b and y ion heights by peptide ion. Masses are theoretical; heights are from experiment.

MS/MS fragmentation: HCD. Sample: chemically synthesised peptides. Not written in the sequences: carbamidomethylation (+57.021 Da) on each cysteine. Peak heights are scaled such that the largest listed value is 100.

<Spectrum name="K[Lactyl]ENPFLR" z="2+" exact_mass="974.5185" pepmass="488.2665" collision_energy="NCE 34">
<mass_to_charge>175.119 266.666 288.203 330.166 435.271 444.209 532.324 646.367 775.410</mass_to_charge>
<h>39 4 13 21 8 16 90 100 59</h>
<assignment>"y1" "y4++" "y2" "b2" "y3" "b3" "y4" "y5" "y6"</assignment>
</Spectrum>

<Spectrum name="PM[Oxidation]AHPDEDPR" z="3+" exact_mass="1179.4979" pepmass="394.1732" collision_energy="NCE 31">
<mass_to_charge>175.119 227.099 245.095 272.172 275.626 316.133 333.139 364.664 387.199 397.661 433.194 453.191 455.174 503.700 542.230 631.268 728.321 794.314</mass_to_charge>
<h>22 2 9 100 2 5 8 2 1 3 1 12 23 1 1 3 3 1</h>
<assignment>"y1" "b4++" "b2" "y2" "b5++" "b3" "b6++" "y6++" "y3" "b7++" "y7++" "b4" "b8++" "b9++" "y9++" "y5" "y6" "b7"</assignment>
</Spectrum>

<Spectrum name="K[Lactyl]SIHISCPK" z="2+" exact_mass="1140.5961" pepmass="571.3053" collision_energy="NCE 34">
<mass_to_charge>147.113 244.166 288.155 401.239 538.298 651.382 738.414</mass_to_charge>
<h>31 100 45 31 57 26 17</h>
<assignment>"y1" "y2" "b2" "b3" "b4" "b5" "b6"</assignment>
</Spectrum>